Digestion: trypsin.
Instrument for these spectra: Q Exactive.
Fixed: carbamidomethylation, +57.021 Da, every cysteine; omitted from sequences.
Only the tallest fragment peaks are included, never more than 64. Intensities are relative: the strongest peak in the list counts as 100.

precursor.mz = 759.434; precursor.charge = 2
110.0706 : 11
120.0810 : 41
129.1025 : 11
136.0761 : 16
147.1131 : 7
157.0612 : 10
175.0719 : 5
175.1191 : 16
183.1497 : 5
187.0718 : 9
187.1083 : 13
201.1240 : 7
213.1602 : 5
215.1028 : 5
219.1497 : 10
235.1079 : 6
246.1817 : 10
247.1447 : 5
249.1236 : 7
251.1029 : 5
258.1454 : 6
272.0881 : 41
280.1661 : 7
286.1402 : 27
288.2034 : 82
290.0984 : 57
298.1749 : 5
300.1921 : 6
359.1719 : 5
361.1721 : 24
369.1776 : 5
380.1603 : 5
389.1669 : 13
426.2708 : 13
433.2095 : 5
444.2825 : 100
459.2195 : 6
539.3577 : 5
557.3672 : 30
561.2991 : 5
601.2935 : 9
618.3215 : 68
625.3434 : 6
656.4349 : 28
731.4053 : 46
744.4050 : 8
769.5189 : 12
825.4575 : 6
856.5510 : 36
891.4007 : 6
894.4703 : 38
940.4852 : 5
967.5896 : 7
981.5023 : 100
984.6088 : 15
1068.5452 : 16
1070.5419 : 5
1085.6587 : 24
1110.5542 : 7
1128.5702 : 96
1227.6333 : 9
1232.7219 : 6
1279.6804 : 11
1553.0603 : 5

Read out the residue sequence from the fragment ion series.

The 2+ precursor ion, m/z 759.434, has neutral mass 1516.853 Da.

For the y series, read from the C-terminus and start from water plus a proton (19.018):
y1 147.1131: +128.0953 = K
y2 246.1817: +99.0686 = V
y4 444.2825: +198.1008 = a gap (could be P + T, in either order)
y5 557.3672: +113.0847 = L/I
y6 656.4349: +99.0677 = V
y7 769.5189: +113.0840 = L/I
y8 856.5510: +87.0321 = S
y9 984.6088: +128.0578 = Q
y10 1085.6587: +101.0499 = T
y11 1232.7219: +147.0632 = F
From the final y ion to the full peptide (MH+): 285.14 = a gap (could be E + R, or V + W, in either order)

b series | from N-terminus | start H+ (1.007):
b? 187.0718: +186.0645 = a gap (could be W, or A + D, or E + G, in either order)
b? 286.1402: +99.0684 = V
b? 433.2095: +147.0693 = F

Sequence with mass gaps: <186.0645>VFTQSLVL<198.1008>VK. I and L are not distinguished.

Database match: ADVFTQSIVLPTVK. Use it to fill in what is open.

186.0645 = AD (calculated 186.064)
198.1008 = PT (calculated 198.100)
Total: 1516.850 Da calculated, 1516.853 Da from the precursor.

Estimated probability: 99%
Fragment matches: y4 (444.2825) | imm. F (120.0810) | y8 (856.5510) | y5 (557.3672) | y6 (656.4349) | b3 (286.1402) | y10 (1085.6587) | y9 (984.6088) | y4-H2O (426.2708) | y7 (769.5189) | y1-H2O (129.1025) | y2 (246.1817) | b2 (187.0718) | y9-NH3 (967.5896) | internal-PTV-H2O (280.1661) | y1 (147.1131) | y11 (1232.7219) | internal-SIV (300.1921) | a3 (258.1454) | internal-PTV (298.1749) | y5-H2O (539.3577) | b4 (433.2095)
Likely co-fragmented peptide: SSDVFSYLGTGDLR (2+), giving b2 (175.0719) | y1 (175.1191) | y2 (288.2034) | b3 (290.0984) | b4 (389.1669) | y5 (561.2991) | y6 (618.3215) | y7 (731.4053) | y8 (894.4703) | y9 (981.5023) | y10 (1128.5702) | y11 (1227.6333)